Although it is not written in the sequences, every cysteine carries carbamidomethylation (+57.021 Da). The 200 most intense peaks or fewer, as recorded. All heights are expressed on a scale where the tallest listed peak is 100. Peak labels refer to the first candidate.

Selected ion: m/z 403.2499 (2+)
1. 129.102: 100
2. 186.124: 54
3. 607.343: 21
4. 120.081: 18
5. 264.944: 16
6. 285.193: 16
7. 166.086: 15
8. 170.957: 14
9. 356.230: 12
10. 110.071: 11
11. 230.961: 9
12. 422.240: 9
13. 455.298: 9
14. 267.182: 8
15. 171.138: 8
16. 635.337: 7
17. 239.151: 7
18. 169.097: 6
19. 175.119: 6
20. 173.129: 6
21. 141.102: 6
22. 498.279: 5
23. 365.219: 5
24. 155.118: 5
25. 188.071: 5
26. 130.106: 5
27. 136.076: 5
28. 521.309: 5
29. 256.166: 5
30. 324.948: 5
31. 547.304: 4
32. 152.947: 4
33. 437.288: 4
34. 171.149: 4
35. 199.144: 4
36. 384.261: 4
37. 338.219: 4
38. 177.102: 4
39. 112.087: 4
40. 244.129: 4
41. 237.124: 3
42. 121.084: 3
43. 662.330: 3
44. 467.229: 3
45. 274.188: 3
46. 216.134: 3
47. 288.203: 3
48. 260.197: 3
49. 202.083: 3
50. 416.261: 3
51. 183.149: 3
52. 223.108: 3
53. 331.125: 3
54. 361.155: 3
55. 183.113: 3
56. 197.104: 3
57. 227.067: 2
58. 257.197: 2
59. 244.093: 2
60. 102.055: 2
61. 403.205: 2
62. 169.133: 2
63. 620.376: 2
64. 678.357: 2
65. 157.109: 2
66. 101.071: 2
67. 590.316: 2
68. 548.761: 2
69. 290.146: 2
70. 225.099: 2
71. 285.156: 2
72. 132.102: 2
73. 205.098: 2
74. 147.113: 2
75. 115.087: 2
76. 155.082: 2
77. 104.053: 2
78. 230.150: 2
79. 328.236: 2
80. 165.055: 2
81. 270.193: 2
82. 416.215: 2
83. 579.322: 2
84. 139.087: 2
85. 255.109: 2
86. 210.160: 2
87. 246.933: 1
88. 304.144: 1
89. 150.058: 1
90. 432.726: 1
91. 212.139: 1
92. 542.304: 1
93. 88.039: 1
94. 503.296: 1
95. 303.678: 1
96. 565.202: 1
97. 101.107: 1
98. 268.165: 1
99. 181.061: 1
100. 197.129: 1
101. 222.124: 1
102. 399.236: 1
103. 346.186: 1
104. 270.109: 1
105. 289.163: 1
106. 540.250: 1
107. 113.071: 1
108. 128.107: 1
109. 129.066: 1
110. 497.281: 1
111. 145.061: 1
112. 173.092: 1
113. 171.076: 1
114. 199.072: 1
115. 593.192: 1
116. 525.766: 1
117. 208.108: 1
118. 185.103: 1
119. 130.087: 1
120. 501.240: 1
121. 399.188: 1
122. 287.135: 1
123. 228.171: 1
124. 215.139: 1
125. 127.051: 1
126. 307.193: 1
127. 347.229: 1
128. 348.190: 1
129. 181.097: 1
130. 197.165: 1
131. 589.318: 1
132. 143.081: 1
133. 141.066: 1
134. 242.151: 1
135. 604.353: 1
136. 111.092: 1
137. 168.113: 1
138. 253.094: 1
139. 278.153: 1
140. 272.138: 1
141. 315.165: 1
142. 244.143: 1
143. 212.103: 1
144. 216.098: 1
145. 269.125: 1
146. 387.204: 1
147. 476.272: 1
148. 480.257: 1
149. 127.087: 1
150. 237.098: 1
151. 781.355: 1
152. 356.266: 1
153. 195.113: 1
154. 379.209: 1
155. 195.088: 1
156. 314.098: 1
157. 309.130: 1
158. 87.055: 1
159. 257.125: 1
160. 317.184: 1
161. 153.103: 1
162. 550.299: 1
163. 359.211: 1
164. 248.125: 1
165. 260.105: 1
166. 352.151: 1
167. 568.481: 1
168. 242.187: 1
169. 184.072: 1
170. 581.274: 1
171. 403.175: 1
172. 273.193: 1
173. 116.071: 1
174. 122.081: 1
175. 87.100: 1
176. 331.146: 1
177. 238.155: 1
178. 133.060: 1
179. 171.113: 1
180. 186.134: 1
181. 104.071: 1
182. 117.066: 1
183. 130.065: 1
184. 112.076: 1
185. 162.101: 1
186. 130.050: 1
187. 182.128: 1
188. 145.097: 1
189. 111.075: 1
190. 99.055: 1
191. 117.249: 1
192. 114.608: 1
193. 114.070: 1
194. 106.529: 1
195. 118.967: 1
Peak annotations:
166.086 y1 +F
237.124 y2 +A
365.219 y3 +K
422.240 y4 +G
521.309 y5 +V
620.376 y6 +V
186.124 b2 +GK
285.193 b3 +V
384.261 b4 +V
348.190 y3-NH3
168.113 b2-H2O
169.097 b2-NH3
267.182 b3-H2O
268.165 b3-NH3
212.139 b5-H2O++
257.197 a3
356.266 a4
256.166 internal VVG
356.230 internal VGKA
101.107 imm. K
120.081 imm. F
121.084 imm. F 13C
Proposed peptide: GKVVGKAF (99%)
Modified residues: none
Molecular formula: C38H64N10O9
Calculated mass: 804.4858 Da
Intensity explained: 27%
Bond coverage: 6 of 7
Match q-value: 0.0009
Source protein: Nucleolar protein dao-5 (dao-5, Q9XVS4)
Residues: 933-940
Organism: Caenorhabditis elegans
Order not shown by the fragments: G1-K2

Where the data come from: Species: Caenorhabditis elegans. Recorded for this sample: strain: syp-4::ha(ie29); gfp::cosa-1(meIs8); genotype: HA-tagged SYP-4, GFP-tagged COSA-1; material: meiotic nuclei from germline; time: young adult (48 hours after L1); medium: peptone-enriched nematode growth medium with E. coli OP50; treatment: bait: anti-HA antibody (SYP-4::HA); extract: anti-HA immunoprecipitation, in-gel digestion. The proteins underwent chymotrypsin digestion.